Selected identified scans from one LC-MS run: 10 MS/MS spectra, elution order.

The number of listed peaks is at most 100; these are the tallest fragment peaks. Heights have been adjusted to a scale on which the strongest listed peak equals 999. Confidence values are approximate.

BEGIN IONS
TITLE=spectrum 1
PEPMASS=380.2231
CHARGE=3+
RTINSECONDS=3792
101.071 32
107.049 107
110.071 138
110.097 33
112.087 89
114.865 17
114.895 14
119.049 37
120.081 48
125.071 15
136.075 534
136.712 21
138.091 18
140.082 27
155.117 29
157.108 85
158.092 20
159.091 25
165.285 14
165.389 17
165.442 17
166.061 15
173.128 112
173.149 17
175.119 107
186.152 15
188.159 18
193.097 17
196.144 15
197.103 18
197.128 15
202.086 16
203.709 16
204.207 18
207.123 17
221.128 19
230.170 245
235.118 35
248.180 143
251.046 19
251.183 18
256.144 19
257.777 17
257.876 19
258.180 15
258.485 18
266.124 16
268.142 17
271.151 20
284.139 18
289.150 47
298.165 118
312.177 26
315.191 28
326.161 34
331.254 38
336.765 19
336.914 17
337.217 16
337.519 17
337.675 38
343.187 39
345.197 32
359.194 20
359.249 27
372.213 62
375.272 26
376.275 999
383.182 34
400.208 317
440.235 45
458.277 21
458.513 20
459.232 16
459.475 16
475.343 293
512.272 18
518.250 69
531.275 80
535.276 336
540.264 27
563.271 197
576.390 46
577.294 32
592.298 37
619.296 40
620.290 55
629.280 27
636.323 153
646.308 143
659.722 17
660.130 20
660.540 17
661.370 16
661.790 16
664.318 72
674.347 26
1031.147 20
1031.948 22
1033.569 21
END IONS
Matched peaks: {"112.087": "R-17 immonium", "136.075": "Y immonium", "159.091": "W immonium", "230.170": "cleaved tag", "315.191": "a2", "326.161": "b2-17", "343.187": "b2", "359.249": "y1-17", "372.213": "a3", "376.275": "y1", "383.182": "b3-17", "400.208": "b3", "475.343": "y2", "535.276": "a4", "563.271": "b4", "576.390": "y3", "636.323": "a5", "646.308": "b5-18", "664.318": "b5"}
Sequence: RWGYTVK(tmt)
Certainty: very strong, 98%

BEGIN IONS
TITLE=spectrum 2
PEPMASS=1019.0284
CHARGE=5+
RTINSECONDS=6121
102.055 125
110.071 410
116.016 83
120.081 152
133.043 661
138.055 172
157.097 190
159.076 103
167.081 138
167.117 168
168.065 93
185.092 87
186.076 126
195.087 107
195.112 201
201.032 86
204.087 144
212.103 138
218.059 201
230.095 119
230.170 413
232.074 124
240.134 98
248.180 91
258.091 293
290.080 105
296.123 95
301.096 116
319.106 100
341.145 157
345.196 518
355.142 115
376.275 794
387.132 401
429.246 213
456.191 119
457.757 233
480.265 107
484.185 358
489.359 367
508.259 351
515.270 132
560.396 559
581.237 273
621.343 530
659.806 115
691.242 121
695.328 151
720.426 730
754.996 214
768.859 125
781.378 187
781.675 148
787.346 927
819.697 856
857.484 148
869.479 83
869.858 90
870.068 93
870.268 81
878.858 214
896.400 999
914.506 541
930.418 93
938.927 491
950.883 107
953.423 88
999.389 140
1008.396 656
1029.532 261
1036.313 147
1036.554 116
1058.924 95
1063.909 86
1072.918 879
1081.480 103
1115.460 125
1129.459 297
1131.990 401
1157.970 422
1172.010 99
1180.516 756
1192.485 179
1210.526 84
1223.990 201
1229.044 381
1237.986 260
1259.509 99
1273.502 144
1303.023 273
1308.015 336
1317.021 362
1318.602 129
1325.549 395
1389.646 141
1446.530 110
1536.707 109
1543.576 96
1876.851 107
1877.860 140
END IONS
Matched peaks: {"102.055": "E immonium", "110.071": "H immonium", "120.081": "F immonium", "133.043": "C(cam) immonium", "157.097": "SP-28 internal", "159.076": "AS internal", "167.081": "SP-18 internal", "167.117": "PP-28 internal", "185.092": "SP internal", "195.087": "GH internal", "195.112": "PP internal", "212.103": "PN internal", "218.059": "GC(cam) internal", "230.095": "PC(cam)-28 internal", "230.170": "cleaved tag", "232.074": "C(cam)A internal", "258.091": "PC(cam) internal", "290.080": "C(cam)E internal", "301.096": "C(cam)AS-18 internal", "319.106": "C(cam)AS internal", "341.145": "EPN internal", "345.196": "b1", "355.142": "PPC(cam) internal", "376.275": "y1", "387.132": "PC(cam)E internal", "429.246": "y5^2", "457.757": "y6^2", "480.265": "a2", "484.185": "PPC(cam)E internal", "489.359": "y2", "508.259": "b2", "515.270": "y7^2", "560.396": "y3", "581.237": "PPPC(cam)E internal", "621.343": "b3", "659.806": "y9^2", "695.328": "y10^2", "720.426": "y4", "754.996": "y17^3", "768.859": "y11^2", "781.378": "b4", "787.346": "y18^3", "819.697": "y19^3", "857.484": "y5", "869.858": "b12-18^2", "878.858": "b12^2", "896.400": "b5", "914.506": "y6", "930.418": "y14-17^2", "938.927": "y14^2", "950.883": "b14^2", "953.423": "b6", "999.389": "b15-18^2", "1008.396": "b15^2", "1029.532": "y7", "1063.909": "b16-18^2", "1072.918": "b16^2", "1081.480": "b7", "1129.459": "b17^2", "1131.990": "y17^2", "1157.970": "b18^2", "1172.010": "y18-17^2", "1180.516": "y18^2", "1210.526": "b8", "1229.044": "y19^2", "1237.986": "b19^2", "1273.502": "b20^2", "1308.015": "b21-18^2", "1317.021": "b21^2", "1318.602": "y9", "1325.549": "b9", "1389.646": "y10", "1536.707": "y11", "1876.851": "y14", "1877.860": "y14 M+1"}
Sequence: (tmt)-DYLC(cam)DGQEDC(cam)RDGSDELGC(cam)ASPPPC(cam)EPNEFAC(cam)EN(deam)GHC(cam)ALK(tmt) via the M+2 peak
Certainty: strong, 90%

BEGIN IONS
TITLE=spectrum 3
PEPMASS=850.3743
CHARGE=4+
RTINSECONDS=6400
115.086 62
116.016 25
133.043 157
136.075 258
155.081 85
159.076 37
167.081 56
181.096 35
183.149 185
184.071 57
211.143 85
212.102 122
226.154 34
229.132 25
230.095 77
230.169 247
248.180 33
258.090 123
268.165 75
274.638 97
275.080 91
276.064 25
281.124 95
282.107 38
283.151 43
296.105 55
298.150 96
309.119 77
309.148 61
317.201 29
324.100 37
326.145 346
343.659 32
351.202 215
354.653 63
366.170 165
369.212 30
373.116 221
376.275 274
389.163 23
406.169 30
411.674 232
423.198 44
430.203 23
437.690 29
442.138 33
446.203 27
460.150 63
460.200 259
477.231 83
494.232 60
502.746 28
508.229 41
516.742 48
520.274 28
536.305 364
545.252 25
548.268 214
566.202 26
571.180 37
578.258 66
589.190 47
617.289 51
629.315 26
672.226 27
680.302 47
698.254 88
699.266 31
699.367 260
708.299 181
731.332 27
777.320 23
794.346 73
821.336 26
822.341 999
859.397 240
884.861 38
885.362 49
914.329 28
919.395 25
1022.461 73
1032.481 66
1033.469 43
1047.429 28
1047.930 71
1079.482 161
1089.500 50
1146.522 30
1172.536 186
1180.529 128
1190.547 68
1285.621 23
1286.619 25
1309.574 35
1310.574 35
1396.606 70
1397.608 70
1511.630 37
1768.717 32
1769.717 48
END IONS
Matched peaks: {"133.043": "C(cam) immonium", "136.075": "Y immonium", "155.081": "PG internal", "159.076": "GT internal", "183.149": "PL-28 internal", "211.143": "PL internal", "212.102": "NP internal", "230.095": "PC(cam)-28 internal", "230.169": "cleaved tag", "258.090": "PC(cam) internal", "268.165": "PLG internal", "275.080": "C(cam)N internal", "276.064": "C(cam)D internal", "296.105": "YC(cam)-28 internal", "317.201": "b1", "324.100": "YC(cam) internal", "326.145": "PGGN internal", "369.212": "PLGT internal", "373.116": "PC(cam)D internal", "376.275": "y1", "423.198": "PGGNP internal", "430.203": "y4^2", "460.150": "PC(cam)DS internal", "477.231": "b2", "520.274": "a3", "536.305": "y2", "548.268": "b3", "589.190": "PC(cam)DSE internal", "680.302": "a4", "699.367": "y3", "708.299": "b4", "794.346": "a5", "822.341": "b5", "859.397": "y4", "884.861": "y12^2", "885.362": "y12^2 M+1", "919.395": "b6", "1022.461": "y5", "1032.481": "b7", "1047.429": "y16^2", "1047.930": "y16^2 M+1", "1079.482": "y6", "1089.500": "b8", "1172.536": "b9-18", "1180.529": "y7", "1190.547": "b9", "1285.621": "b10-18", "1286.619": "b10-18 M+1", "1309.574": "y8", "1310.574": "y8 M+1", "1396.606": "y9", "1397.608": "y9 M+1", "1511.630": "y10", "1768.717": "y12", "1769.717": "y12 M+1"}
Sequence: (tmt)-SC(cam)AC(cam)NPLGTIPGGNPC(cam)DSETGYC(cam)YC(cam)K(tmt) via the M+2 peak
Certainty: strong, 90%
Also possible: (tmt)-SC(cam)AC(cam)NPLGTIPGGN(deam)PC(cam)DSETGYC(cam)YC(cam)K(tmt) via the M+1 peak, very weak, 5%

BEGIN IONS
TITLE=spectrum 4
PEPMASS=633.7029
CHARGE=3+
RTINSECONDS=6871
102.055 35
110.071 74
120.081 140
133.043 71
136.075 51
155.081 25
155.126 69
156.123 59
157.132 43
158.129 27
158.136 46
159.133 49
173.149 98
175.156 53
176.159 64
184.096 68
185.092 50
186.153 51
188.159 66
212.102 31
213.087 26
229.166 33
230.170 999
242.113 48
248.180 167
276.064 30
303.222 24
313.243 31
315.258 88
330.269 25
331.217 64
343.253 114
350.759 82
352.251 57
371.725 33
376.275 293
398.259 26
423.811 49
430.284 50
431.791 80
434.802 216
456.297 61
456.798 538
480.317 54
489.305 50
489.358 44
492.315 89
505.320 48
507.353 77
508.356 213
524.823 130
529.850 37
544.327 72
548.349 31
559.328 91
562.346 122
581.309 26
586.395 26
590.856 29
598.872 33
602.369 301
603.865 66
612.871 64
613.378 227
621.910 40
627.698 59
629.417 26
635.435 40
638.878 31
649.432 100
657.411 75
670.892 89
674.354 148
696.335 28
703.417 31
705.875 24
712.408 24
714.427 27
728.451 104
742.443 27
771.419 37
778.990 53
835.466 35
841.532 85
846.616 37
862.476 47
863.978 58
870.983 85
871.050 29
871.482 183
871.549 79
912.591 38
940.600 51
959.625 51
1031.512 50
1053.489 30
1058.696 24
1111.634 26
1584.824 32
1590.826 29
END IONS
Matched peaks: {"102.055": "E immonium", "230.170": "cleaved tag", "303.222": "a1", "331.217": "b1", "376.275": "y1", "423.811": "y3^2", "489.358": "y2", "492.315": "y4^2", "559.328": "b3", "613.378": "y6^2", "627.698": "precursor-18^3", "670.892": "y7^2", "674.354": "b4", "705.875": "b8^2", "846.616": "y3", "1053.489": "b7"}
Sequence: (tmt)-TIDDLEDK(tmt)LK(tmt) with a sodium ion in place of a proton (+21.982 Da); the site is not settled
Certainty: strong, 90%

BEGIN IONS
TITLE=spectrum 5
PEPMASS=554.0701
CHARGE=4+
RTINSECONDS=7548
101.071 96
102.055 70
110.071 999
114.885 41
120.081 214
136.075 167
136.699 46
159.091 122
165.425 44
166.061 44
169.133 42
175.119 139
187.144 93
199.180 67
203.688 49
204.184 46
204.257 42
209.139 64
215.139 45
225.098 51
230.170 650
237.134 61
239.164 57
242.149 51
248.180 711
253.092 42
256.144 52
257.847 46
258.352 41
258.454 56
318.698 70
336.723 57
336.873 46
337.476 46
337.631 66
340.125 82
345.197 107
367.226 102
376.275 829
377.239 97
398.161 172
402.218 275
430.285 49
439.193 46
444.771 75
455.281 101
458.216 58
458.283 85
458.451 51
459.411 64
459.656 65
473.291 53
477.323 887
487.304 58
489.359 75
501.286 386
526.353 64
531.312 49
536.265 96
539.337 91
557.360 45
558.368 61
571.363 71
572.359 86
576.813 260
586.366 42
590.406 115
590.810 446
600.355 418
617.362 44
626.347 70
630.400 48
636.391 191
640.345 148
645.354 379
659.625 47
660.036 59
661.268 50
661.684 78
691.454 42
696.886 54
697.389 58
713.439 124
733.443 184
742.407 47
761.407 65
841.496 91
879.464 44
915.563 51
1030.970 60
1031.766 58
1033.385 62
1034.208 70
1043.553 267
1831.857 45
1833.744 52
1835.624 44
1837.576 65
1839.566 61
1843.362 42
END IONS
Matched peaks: {"101.071": "Q immonium", "102.055": "E immonium", "110.071": "H immonium", "187.144": "TL-28 internal", "209.139": "HV-28 internal", "215.139": "TL internal", "225.098": "DH-28 internal", "230.170": "cleaved tag", "237.134": "HV internal", "239.164": "y2^2", "242.149": "LQ internal", "253.092": "DH internal", "340.125": "SDH internal", "376.275": "y1", "402.218": "b2", "439.193": "SDHV internal", "473.291": "a3", "477.323": "y2", "501.286": "b3", "572.359": "a4", "590.406": "y3", "590.810": "b9^2", "600.355": "b4", "640.345": "b10^2", "691.454": "y4", "696.886": "b11^2", "697.389": "b11^2 M+1", "713.439": "b5", "761.407": "b12^2", "841.496": "b6", "915.563": "y6-18", "1043.553": "b8"}
Sequence: (tmt)-GDVVLQSDHVIETLTK(tmt) via the M+1 peak
Certainty: very strong, 99%

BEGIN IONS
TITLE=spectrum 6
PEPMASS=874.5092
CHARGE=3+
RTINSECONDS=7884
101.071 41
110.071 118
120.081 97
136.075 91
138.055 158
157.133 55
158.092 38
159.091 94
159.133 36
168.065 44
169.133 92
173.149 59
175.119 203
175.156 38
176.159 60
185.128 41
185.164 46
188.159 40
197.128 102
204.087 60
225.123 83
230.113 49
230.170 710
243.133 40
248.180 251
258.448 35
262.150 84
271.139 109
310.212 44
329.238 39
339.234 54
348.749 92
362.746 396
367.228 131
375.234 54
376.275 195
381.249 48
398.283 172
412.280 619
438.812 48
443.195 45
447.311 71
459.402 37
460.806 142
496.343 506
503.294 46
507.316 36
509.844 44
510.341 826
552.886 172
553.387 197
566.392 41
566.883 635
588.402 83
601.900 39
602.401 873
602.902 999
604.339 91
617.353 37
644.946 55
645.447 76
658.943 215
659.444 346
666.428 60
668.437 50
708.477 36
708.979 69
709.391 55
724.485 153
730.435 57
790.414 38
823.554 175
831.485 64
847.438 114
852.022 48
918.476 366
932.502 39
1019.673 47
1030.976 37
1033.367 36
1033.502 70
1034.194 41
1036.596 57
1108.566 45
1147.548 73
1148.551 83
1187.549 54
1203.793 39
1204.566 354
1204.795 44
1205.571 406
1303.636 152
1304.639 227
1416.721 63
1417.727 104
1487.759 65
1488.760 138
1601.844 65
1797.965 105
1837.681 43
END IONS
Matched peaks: {"101.071": "Q immonium", "110.071": "H immonium", "157.133": "IA-28 internal", "158.092": "y1-17", "159.091": "W immonium", "169.133": "VP-28 internal", "175.119": "y1", "185.128": "IA internal", "197.128": "VP internal", "230.113": "TQ internal", "230.170": "cleaved tag", "262.150": "y2", "271.139": "VGN internal", "310.212": "PVI internal", "339.234": "a1", "362.746": "b2^2", "367.228": "b1", "375.234": "y3", "381.249": "PVIA internal", "412.280": "b3^2", "460.806": "b4^2", "503.294": "y4", "510.341": "b5^2", "566.883": "b6^2", "602.401": "b7^2", "602.902": "b7^2 M+1", "604.339": "y5", "658.943": "b8^2", "659.444": "b8^2 M+1", "708.477": "b9^2", "708.979": "b9^2 M+1", "724.485": "b2", "790.414": "y6", "823.554": "b3", "847.438": "y7", "918.476": "y8", "1019.673": "b5", "1033.502": "y9", "1147.548": "y10", "1148.551": "y10 M+1", "1187.549": "y11-17", "1203.793": "b7", "1204.566": "y11", "1204.795": "b7 M+1", "1205.571": "y11 M+1", "1303.636": "y12", "1304.639": "y12 M+1", "1416.721": "y13", "1417.727": "y13 M+1", "1487.759": "y14", "1488.760": "y14 M+1"}
Sequence: (tmt)-HK(tmt)VPVIALVGNDAGWTQISR via the M+2 peak
Certainty: very strong, 99%

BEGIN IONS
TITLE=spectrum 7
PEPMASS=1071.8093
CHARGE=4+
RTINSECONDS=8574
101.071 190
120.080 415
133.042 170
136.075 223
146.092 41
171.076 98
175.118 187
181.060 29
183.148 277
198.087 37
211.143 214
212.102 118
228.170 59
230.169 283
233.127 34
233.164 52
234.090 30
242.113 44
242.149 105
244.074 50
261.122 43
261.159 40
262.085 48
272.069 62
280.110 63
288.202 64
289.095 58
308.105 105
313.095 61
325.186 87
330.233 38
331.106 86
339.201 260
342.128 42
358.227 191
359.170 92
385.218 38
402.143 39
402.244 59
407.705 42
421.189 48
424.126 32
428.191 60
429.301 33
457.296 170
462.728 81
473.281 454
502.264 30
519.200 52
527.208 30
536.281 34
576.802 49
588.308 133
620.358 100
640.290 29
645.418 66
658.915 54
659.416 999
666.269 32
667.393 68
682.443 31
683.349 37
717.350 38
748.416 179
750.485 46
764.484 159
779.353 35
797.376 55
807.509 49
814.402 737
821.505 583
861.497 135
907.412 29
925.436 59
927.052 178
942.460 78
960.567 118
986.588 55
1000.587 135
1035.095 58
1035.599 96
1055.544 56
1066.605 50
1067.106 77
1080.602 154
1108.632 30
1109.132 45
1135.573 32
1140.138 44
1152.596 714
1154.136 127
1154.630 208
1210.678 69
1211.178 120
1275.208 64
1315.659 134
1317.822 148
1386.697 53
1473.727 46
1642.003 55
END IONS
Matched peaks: {"101.071": "Q immonium", "120.080": "F immonium", "133.042": "C(cam) immonium", "136.075": "Y immonium", "175.118": "y1", "183.148": "PL-28 internal", "211.143": "PL internal", "212.102": "NP internal", "230.169": "cleaved tag", "233.127": "YP-28 internal", "233.164": "FL-28 internal", "234.090": "C(cam)T-28 internal", "242.149": "QI internal", "244.074": "C(cam)T-18 internal", "261.122": "YP internal", "261.159": "FL internal", "262.085": "C(cam)T internal", "280.110": "FC(cam)-28 internal", "288.202": "y2", "289.095": "QC(cam) internal", "308.105": "FC(cam) internal", "325.186": "PLN internal", "330.233": "a1", "339.201": "PLQ internal", "342.128": "PED internal", "358.227": "b1", "359.170": "PNF internal", "385.218": "y3-17", "402.244": "y3", "407.705": "y7^2", "421.189": "C(cam)FL internal", "429.301": "a2", "457.296": "b2", "462.728": "y8-18^2", "473.281": "y4", "502.264": "YPLQ internal", "519.200": "PNFC(cam) internal", "527.208": "PEDAN internal", "536.281": "PLNPN internal", "576.802": "y10^2", "588.308": "y5", "620.358": "b3", "640.290": "PEDANL internal", "659.416": "b7^2", "666.269": "PNFC(cam)F internal", "682.443": "K(tmt)PLN internal", "683.349": "PLNPNF internal", "717.350": "y6", "748.416": "b4", "764.484": "b9^2", "779.353": "PNFC(cam)FL internal", "797.376": "y7-17", "814.402": "y7", "821.505": "b10^2", "861.497": "b5", "925.436": "y8-17", "927.052": "b12^2", "942.460": "y8", "960.567": "b6", "1000.587": "b13^2", "1055.544": "y9", "1080.602": "b14^2", "1135.573": "y10-17", "1152.596": "y10", "1154.136": "b15^2", "1154.630": "b15^2 M+1", "1210.678": "b16^2", "1211.178": "b16^2 M+1", "1315.659": "y11", "1317.822": "b7", "1386.697": "y12", "1473.727": "y13", "1642.003": "b10"}
Sequence: (tmt)-QVYQIVK(tmt)PLNPNFC(cam)FLQC(cam)TSAYPLQPEDANLR via the M+2 peak
Certainty: strong, 95%

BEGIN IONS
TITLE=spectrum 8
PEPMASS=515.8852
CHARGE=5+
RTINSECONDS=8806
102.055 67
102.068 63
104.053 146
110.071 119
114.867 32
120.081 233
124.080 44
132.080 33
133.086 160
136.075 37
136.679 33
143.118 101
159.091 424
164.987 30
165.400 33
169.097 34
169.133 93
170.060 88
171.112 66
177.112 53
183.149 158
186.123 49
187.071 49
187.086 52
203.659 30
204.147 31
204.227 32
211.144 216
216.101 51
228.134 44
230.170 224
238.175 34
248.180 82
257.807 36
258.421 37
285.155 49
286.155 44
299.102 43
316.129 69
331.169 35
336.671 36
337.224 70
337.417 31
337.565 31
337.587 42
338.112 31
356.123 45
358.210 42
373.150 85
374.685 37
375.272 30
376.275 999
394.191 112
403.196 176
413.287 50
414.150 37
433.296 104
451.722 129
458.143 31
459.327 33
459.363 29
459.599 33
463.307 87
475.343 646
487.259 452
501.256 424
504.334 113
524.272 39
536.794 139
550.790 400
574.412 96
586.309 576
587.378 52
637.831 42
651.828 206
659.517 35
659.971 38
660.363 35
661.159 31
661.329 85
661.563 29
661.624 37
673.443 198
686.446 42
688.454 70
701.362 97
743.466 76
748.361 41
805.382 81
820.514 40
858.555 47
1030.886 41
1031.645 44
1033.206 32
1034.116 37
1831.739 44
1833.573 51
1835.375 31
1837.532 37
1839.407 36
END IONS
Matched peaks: {"102.055": "E immonium", "104.053": "M immonium", "110.071": "H immonium", "136.075": "Y immonium", "143.118": "VA-28 internal", "159.091": "W immonium", "171.112": "VA internal", "187.071": "EG internal", "228.134": "LN internal", "230.170": "cleaved tag", "238.175": "y2^2", "285.155": "GLN internal", "286.155": "VW internal", "316.129": "WE internal", "331.169": "b3^2", "373.150": "WEG internal", "374.685": "b4^2", "376.275": "y1", "394.191": "b5-18^2", "403.196": "b5^2", "451.722": "b6^2", "475.343": "y2", "501.256": "b7^2", "524.272": "b2", "550.790": "b8^2", "574.412": "y3", "586.309": "b9^2", "651.828": "b10^2", "661.329": "b3", "688.454": "y4", "701.362": "b11^2", "748.361": "b4", "805.382": "b5", "858.555": "y6"}
Sequence: (tmt)-YMHSGPVVAMVWEGLNVVK(tmt) via the M+1 peak
Certainty: very strong, 99%

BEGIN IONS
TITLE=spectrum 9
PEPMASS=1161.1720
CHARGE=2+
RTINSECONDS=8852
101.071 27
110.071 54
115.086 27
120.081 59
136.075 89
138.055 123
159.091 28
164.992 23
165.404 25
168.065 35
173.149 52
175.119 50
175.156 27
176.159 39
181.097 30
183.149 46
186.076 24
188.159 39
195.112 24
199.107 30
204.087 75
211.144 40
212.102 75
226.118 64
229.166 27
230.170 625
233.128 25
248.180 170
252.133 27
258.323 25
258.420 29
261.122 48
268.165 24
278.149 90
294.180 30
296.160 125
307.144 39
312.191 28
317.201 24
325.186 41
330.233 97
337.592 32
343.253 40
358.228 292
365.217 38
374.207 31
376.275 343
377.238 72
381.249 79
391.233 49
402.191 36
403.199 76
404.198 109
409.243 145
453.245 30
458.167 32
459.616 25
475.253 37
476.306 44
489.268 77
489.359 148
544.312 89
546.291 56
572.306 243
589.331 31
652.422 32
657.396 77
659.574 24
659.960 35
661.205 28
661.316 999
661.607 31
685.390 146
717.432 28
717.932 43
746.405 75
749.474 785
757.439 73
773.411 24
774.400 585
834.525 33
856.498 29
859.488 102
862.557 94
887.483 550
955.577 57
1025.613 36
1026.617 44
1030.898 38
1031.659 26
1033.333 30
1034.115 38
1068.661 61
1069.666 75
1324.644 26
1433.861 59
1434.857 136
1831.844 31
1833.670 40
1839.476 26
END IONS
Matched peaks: {"101.071": "Q immonium", "136.075": "Y immonium", "181.097": "PT-18 internal", "183.149": "LP-28 internal", "195.112": "PP internal", "199.107": "PT internal", "211.144": "LP internal", "230.170": "cleaved tag", "233.128": "PY-28 internal", "261.122": "PY internal", "278.149": "PPT-18 internal", "294.180": "PTI-18 internal", "296.160": "PPT internal", "312.191": "PTI internal", "330.233": "a1", "358.228": "b1", "374.207": "YIP internal", "376.275": "y1", "409.243": "LPPT internal", "475.253": "PTIY internal", "489.268": "b2", "489.359": "y2", "546.291": "b3", "572.306": "PPTIY internal", "652.422": "y3", "661.316": "b4", "685.390": "PPTIYI internal", "717.432": "y10^2", "717.932": "y10^2 M+1", "746.405": "a5", "749.474": "y4", "774.400": "b5", "859.488": "a6", "862.557": "y5", "887.483": "b6", "1025.613": "y6", "1026.617": "y6 M+1", "1433.861": "y10", "1434.857": "y10 M+1"}
Sequence: (tmt)-QMGDLLPPTIYIPYLK(tmt) via the M+1 peak
Certainty: very strong, 99%

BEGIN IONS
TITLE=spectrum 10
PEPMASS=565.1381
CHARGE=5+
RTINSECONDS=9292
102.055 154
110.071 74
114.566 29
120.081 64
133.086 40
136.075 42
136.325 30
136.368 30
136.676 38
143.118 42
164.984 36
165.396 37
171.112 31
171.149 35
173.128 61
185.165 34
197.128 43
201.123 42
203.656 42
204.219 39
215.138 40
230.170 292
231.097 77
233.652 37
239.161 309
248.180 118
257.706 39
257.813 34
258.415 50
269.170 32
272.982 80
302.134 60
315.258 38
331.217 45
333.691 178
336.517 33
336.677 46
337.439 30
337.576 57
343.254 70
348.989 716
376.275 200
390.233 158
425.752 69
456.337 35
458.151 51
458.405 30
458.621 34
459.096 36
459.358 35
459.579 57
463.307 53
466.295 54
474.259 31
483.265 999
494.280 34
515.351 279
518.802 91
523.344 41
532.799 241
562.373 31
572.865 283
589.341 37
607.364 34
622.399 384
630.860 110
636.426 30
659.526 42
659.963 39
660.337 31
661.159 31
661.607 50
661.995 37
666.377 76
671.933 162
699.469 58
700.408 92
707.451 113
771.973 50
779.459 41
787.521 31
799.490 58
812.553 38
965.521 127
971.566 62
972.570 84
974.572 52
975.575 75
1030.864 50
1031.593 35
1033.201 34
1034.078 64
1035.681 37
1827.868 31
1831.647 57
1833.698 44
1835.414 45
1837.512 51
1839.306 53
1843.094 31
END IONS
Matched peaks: {"102.055": "E immonium", "110.071": "H immonium", "143.118": "AV-28 internal", "171.112": "AV internal", "173.128": "SI-28 internal", "197.128": "LT-18 internal", "201.123": "SI internal", "215.138": "LT internal", "230.170": "cleaved tag", "231.097": "TE internal", "233.652": "b2^2", "269.170": "b3^2", "302.134": "TEA internal", "333.691": "b4^2", "376.275": "y1", "390.233": "b5^2", "425.752": "b6^2", "466.295": "b2", "474.259": "b7-18^2", "483.265": "b7^2", "515.351": "y7^2", "532.799": "b8^2", "572.865": "y8^2", "589.341": "b9^2", "622.399": "y9^2", "630.860": "b10-18^2", "666.377": "b4", "671.933": "y10^2", "699.469": "y4-17", "707.451": "y11^2", "771.973": "y12^2", "779.459": "b5", "812.553": "y5-17", "965.521": "b7"}
Sequence: (tmt)-VHAELADVLTEAVVDSILAIRK(tmt) via the M+1 peak
Certainty: very strong, 99%

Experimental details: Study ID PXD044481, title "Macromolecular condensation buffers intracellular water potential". Source organism: Mus musculus. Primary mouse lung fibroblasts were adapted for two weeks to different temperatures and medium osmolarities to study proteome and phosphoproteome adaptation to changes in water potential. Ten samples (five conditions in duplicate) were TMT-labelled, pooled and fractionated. Proteolysis: trypsin. Fragmentation: HCD; instrument: Q Exactive.